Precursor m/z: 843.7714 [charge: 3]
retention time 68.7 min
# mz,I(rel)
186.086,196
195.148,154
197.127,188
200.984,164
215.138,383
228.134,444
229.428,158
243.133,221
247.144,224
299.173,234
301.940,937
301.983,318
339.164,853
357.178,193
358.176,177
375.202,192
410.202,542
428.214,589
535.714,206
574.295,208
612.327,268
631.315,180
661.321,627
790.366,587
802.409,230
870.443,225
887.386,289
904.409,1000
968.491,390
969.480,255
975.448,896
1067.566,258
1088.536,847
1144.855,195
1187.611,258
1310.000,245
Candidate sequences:
- ELNALAEQVVQFVLANESSTGGPR: 0.99
Modifications: none
Molecular formula: C109H177N31O38
Share of listed intensity explained: 73%
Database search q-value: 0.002
Protein match: Serpin-Z4 (PAZ1, P06293)
Protein positions: 77-100
Species: Hordeum vulgare
Neutral mass: 2528.292 Da
Annotation: internal-NA 186.086, a(2) 215.138, internal-LN 228.134, b(2) 243.133, internal-FV 247.144, internal-LNA 299.173, b(3)-18 339.164, b(3) 357.178, internal-VQF 375.202, b(4)-18 410.202, b(4) 428.214, y(6) 574.295, b(6) 612.327, y(7) 661.321, y(8) 790.366, y(9)-17 887.386, y(9) 904.409, b(9) 968.491, y(10) 975.448, b(10) 1067.566, y(11) 1088.536, y(12) 1187.611

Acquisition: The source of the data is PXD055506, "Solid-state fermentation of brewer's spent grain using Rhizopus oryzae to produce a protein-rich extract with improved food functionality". The study covers Hordeum vulgare and Rhizopus arrhizus. Experimental condition: treatment: solid-state fermentation with Rhizopus oryzae. Cleaved with trypsin. Setup: Q Exactive HF, HCD.